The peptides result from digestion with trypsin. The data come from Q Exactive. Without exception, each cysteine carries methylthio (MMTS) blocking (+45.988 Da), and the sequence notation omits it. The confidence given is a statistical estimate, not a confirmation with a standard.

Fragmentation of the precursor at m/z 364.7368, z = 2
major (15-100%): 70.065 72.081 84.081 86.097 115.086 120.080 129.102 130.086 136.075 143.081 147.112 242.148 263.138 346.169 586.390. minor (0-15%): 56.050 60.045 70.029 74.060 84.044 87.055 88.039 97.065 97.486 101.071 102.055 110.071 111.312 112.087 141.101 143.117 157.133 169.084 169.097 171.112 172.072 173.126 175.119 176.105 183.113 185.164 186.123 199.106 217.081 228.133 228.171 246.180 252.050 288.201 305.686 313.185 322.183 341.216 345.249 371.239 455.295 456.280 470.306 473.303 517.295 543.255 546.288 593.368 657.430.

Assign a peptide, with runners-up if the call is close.
AALQVVK
Confidence: 99%

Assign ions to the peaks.
72.081 (immonium V); 84.044 (immonium Q-NH3); 84.081 (immonium K-NH3); 86.097 (immonium L/I); 101.071 (immonium Q); 115.086 (a2); 129.102 (y1-H2O); 130.086 (y1-NH3); 143.081 (b2); 147.112 (y1); 228.133 (QV internal); 228.171 (a3); 242.148 (LQ internal); 246.180 (y2); 313.185 (ALQ internal); 341.216 (LQV internal); 345.249 (y3); 455.295 (y4-H2O); 456.280 (y4-NH3); 473.303 (y4); 586.390 (y5); 657.430 (y6)

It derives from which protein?
Lon protease homolog, mitochondrial (PIM1, P36775), residues 833 to 839.

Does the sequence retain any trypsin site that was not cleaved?
None were missed.

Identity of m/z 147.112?
At m/z 147.112 the ion is y1, which denotes the last residue (K), charge 1+.